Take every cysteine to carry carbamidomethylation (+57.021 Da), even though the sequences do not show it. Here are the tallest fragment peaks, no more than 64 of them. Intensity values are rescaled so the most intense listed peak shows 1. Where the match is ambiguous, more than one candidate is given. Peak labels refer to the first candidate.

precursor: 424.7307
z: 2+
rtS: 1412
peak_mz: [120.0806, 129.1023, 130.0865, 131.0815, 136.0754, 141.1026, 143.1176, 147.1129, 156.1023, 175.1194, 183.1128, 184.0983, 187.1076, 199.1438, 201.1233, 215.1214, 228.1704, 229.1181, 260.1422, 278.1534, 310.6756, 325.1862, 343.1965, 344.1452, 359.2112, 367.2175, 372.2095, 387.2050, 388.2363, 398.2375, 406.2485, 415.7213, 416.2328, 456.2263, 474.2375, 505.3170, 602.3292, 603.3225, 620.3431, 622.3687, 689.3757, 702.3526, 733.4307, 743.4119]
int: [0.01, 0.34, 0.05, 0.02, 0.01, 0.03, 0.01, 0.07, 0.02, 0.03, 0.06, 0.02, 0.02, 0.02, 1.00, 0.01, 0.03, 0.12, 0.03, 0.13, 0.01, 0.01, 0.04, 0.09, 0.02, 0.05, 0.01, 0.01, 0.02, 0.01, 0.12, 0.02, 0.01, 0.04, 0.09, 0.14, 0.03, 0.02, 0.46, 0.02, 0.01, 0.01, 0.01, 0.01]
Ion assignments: 147.1129 = y1 +K, 278.1534 = y2 +M, 406.2485 = y3 +K, 505.3170 = y4 +V, 620.3431 = y5 +D, 310.6756 = y5++, 733.4307 = y6 +L, 367.2175 = y6++, 229.1181 = b2 +DL, 344.1452 = b3 +D, 702.3526 = b6 +VKM, 129.1023 = y1-H2O, 130.0865 = y1-NH3, 260.1422 = y2-H2O, 388.2363 = y3-H2O, 602.3292 = y5-H2O, 603.3225 = y5-NH3, 201.1233 = a2, 415.7213 = precursor-H2O++, 228.1704 = VK internal, 343.1965 = DVK internal, 359.2112 = VKM internal, 474.2375 = DVKM internal
Putative peptide: DLDVKMK (99%)
Formula: C36H65N9O12S
Mass error: -0.6 ppm
Measured neutral mass: 847.447 Da
Residues whose order the peaks leave open: none

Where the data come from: Sample details: run type: standard. Fragmentation used: HCD. Material: synthetic peptides.